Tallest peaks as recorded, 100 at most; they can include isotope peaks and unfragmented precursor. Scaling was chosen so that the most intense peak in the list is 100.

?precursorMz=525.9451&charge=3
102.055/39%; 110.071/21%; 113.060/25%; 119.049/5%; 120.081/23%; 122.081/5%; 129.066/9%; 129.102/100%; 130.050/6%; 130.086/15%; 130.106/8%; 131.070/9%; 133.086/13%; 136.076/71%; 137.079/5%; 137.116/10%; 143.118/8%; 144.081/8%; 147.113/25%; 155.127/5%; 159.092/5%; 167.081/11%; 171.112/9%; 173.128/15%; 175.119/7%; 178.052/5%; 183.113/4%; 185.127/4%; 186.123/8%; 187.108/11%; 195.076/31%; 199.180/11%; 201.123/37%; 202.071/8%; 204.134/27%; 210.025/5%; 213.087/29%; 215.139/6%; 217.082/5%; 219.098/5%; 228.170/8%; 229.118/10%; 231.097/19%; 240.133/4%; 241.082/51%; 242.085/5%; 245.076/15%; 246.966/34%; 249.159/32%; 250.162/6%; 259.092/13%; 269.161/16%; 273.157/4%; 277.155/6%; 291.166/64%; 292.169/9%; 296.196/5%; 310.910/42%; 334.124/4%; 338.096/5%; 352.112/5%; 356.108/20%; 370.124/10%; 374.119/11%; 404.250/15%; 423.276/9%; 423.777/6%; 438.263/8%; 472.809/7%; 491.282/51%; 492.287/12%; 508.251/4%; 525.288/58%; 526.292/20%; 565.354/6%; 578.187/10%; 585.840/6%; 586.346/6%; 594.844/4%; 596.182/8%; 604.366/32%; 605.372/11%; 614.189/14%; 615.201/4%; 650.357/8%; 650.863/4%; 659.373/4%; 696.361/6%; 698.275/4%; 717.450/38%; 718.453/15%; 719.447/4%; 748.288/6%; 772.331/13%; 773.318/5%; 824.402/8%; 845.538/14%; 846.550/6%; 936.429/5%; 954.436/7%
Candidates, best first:
1) EEEEDVKLLSISGK, 0.99
Monoisotopic mass: 1574.8039 Da
Explained intensity: 47%
Bond coverage: 11 of 13
Species: Homo sapiens
Order not shown by the fragments: E4-D5
Fragment matches:
  102.055 a1
  129.102 y1-H2O
  130.086 y1-NH3
  130.106 y1-H2O isotope
  147.113 y1
  186.123 y2-H2O
  187.108 y2-NH3
  204.134 y2
  231.097 a2
  241.082 b2-H2O
  242.085 b2-H2O isotope
  259.092 b2
  273.157 y3-H2O
  291.166 y3
  292.169 y3 isotope
  356.108 int EED-H2O
  370.124 b3-H2O
  374.119 int EED
  404.250 y4
  423.276 y8++
  423.777 y8++ isotope
  472.809 y9++
  491.282 y5
  492.287 y5 isotope
  585.840 y11-H2O++
  586.346 y11-H2O++ isotope
  594.844 y11++
  604.366 y6
  605.372 y6 isotope
  614.189 b5-H2O
  650.357 y12-H2O++
  650.863 y12-H2O++ isotope
  717.450 y7
  718.453 y7 isotope
  845.538 y8
  954.436 b8-H2O

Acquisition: The sample derives from Homo sapiens. Fragmentation was carried out by HCD.